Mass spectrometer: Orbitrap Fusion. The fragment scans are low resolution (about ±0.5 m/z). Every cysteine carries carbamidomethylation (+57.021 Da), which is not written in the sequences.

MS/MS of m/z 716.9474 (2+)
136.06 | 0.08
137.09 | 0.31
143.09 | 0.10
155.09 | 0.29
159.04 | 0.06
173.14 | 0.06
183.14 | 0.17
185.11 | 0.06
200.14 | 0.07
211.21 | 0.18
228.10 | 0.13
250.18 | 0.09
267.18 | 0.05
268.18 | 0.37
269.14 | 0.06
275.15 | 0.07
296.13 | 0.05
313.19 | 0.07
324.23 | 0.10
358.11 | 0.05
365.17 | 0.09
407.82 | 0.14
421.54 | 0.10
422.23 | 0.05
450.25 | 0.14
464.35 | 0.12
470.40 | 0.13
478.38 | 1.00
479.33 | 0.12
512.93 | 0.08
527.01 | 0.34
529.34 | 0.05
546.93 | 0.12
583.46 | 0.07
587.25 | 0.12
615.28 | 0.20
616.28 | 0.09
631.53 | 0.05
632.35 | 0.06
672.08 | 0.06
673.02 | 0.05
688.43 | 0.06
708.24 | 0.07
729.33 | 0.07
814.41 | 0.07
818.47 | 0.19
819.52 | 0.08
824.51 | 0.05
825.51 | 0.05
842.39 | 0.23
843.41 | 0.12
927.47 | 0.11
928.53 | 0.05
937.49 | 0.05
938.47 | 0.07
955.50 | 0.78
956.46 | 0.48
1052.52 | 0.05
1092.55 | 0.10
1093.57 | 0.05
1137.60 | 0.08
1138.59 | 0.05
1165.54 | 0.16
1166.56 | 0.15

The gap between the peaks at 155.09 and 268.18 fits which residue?
Taking the difference yields 113.09, in agreement with leucine or isoleucine (L/I), residue mass 113.08.

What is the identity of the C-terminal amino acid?
That is lysine (K).

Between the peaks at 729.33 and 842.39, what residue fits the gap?
Gap of 113.06 observed, consistent with residue mass 113.08 for leucine or isoleucine (L/I).

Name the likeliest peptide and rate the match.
{"GIGIHHGGLLPILK(+8.01)": "near certain"}

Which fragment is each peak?
y1 (155.09) | y2 (268.18) | y8 (818.47) | y10 (1092.55) | y10++ (546.93) | y13++ (688.43) | b3 (228.10) | b6 (615.28) | b8 (729.33) | b8++ (365.17) | b9 (842.39) | b11 (1052.52) | b11++ (527.01) | b12 (1165.54) | y1-H2O (137.09) | y2-H2O (250.18) | b9-H2O (824.51) | b10-H2O (937.49) | a2 (143.09) | a3 (200.14) | a4 (313.19) | a5 (450.25) | a6 (587.25) | a9 (814.41) | a10 (927.47) | a12 (1137.60) | y9 or b10 (955.50) | b6 isotope (616.28) | y8 isotope (819.52) | b9 isotope (843.41) | y10 isotope (1093.57) | b12 isotope (1166.56)

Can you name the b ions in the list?
b3, b6, b8, b9, b11 and b12.

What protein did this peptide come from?
Exosome RNA helicase MTR4 (MTREX, P42285), residues 451 to 464.